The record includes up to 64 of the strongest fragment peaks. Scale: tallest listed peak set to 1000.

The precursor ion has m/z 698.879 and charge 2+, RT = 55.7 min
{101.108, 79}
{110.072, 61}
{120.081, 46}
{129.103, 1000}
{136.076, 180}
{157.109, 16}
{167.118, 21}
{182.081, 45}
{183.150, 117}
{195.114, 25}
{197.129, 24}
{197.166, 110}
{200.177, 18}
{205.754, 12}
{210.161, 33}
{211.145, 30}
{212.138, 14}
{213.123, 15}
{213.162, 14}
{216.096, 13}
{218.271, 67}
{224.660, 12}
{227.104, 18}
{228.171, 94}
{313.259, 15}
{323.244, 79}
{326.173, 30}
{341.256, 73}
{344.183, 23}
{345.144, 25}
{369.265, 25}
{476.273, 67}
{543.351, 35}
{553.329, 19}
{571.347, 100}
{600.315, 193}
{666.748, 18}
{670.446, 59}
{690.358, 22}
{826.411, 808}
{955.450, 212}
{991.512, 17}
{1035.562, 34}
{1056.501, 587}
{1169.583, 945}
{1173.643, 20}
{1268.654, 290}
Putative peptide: KVLTEPEVRYY
Probability: 0.99
Also possible: n/a
Mods: none
Molecular formula: C65H101N15O19
Matched intensity: 68%
Cleavages seen: 8 of 10
Protein: Serine/threonine-protein kinase PLK2 (PLK2, Q9NYY3)
Protein positions: 175-185
Precursor neutral mass: 1395.743 Da
Explained peaks:
{101.108, 79} = a1
{110.072, 61} = ?
{120.081, 46} = ?
{129.103, 1000} = ?
{136.076, 180} = immonium Y
{157.109, 16} = ?
{167.118, 21} = ?
{182.081, 45} = y1
{183.150, 117} = ?
{195.114, 25} = ?
{197.129, 24} = ?
{197.166, 110} = ?
{200.177, 18} = a2
{205.754, 12} = ?
{210.161, 33} = b2-H2O
{211.145, 30} = b2-NH3
{212.138, 14} = ?
{213.123, 15} = ?
{213.162, 14} = internal VL
{216.096, 13} = ?
{218.271, 67} = ?
{224.660, 12} = ?
{227.104, 18} = internal EP
{228.171, 94} = b2
{313.259, 15} = a3
{323.244, 79} = b3-H2O
{326.173, 30} = internal PEV
{341.256, 73} = b3
{344.183, 23} = internal LTE
{345.144, 25} = y2
{369.265, 25} = ?
{476.273, 67} = ?
{543.351, 35} = a5
{553.329, 19} = ?
{571.347, 100} = b5
{600.315, 193} = y4
{666.748, 18} = ?
{670.446, 59} = ?
{690.358, 22} = ?
{826.411, 808} = y6
{955.450, 212} = y7
{991.512, 17} = ?
{1035.562, 34} = ?
{1056.501, 587} = y8
{1169.583, 945} = y9
{1173.643, 20} = ?
{1268.654, 290} = y10

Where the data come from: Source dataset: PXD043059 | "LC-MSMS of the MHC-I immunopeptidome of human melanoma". Sample origin: Homo sapiens. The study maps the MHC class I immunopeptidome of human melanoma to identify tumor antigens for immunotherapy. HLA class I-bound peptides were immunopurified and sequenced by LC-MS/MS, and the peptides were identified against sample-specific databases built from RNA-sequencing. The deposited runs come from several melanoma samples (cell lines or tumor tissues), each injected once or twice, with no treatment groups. Conditions of this sample: extract: MHC class I immunoprecipitated peptides. Digestion enzyme: none used. The experiment used orbitrap as its mass spectrometer.